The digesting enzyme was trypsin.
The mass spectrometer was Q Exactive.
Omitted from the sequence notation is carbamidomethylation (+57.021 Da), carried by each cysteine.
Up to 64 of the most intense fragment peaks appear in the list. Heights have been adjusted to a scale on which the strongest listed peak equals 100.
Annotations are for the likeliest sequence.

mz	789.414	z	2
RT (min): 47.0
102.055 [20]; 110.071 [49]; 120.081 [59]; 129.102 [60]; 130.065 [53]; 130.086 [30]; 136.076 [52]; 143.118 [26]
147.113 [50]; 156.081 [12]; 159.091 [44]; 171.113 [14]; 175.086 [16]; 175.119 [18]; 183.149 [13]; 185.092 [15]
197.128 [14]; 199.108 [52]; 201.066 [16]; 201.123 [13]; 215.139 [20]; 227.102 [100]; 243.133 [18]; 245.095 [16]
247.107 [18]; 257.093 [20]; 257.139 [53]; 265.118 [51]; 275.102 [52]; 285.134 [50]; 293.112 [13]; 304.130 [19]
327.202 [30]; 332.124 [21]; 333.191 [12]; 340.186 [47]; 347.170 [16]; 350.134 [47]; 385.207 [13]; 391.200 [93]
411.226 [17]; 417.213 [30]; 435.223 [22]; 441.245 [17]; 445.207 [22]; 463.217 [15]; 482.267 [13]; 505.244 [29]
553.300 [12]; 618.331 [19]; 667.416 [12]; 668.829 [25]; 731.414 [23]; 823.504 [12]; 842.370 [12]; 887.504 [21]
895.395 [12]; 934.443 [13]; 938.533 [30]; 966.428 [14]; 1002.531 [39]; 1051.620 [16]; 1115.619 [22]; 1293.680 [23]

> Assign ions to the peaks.
147.113 is y1 +K, 391.200 is y3 +PM(+15.99), 505.244 is y4 +N, 618.331 is y5 +L, 731.414 is y6 +I, 887.504 is y8 +GV, 1002.531 is y9 +D, 1115.619 is y10 +I, 293.112 is b2 +EY, 350.134 is b3 +G, 463.217 is b4 +L, 129.102 is y1-18, 130.086 is y1-17, 327.202 is y3-64, 441.245 is y4-64, 667.416 is y6-64, 823.504 is y8-64, 938.533 is y9-64, 1051.620 is y10-64, 275.102 is b2-18, 332.124 is b3-18, 445.207 is b4-18, 102.055 is a1, 265.118 is a2, 435.223 is a4, 385.207 is int(IDGV), 136.076 is imm(Y)

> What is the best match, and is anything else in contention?
EYGLIDGVILNPM(+15.99)K (99%)

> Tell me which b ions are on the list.
b2, b3 and b4.